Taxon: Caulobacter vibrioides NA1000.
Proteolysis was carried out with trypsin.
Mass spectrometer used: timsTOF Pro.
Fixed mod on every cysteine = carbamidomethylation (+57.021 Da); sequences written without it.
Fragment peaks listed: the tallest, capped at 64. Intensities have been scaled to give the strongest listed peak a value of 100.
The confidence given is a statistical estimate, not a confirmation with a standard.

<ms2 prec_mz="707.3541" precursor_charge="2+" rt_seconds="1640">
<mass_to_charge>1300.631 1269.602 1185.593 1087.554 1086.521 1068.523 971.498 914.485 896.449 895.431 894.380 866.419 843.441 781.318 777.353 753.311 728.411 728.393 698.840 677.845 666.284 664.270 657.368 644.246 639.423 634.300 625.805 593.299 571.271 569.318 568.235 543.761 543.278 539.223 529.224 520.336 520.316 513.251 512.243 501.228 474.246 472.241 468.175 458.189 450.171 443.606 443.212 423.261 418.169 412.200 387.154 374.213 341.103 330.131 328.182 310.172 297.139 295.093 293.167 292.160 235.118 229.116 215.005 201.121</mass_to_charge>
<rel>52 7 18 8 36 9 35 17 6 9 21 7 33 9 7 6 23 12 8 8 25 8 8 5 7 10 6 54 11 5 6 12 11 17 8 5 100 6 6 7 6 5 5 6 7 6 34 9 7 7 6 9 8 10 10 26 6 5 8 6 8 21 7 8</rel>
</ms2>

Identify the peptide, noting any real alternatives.
1. IDVN[+0.9840]GADAHPLYK: high

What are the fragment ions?
310.17 → y2
423.26 → y3
520.32 → y4
657.37 → y5
728.41 → y6
843.44 → y7
914.49 → y8
971.50 → y9
1086.52 → y10
543.76 → y10++
1185.59 → y11
593.30 → y11++
1300.63 → y12
229.12 → b2
328.18 → b3
443.21 → b4
571.27 → b6
894.38 → b9
634.30 → b12++
896.45 → y8-H2O
1068.52 → y10-H2O
201.12 → a2
543.28 → a6
698.84 → precursor-NH3++
235.12 → int. HP
330.13 → int. DVN[+0.9840]
387.15 → int. DVN[+0.9840]G

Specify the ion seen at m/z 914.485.
Peak at m/z 914.485, assigned y8: the last 8 residues (ADAHPLYK), charge 1+.

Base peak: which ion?
For m/z 520.316, the assignment is y4: the last 4 residues (PLYK), charge 1+.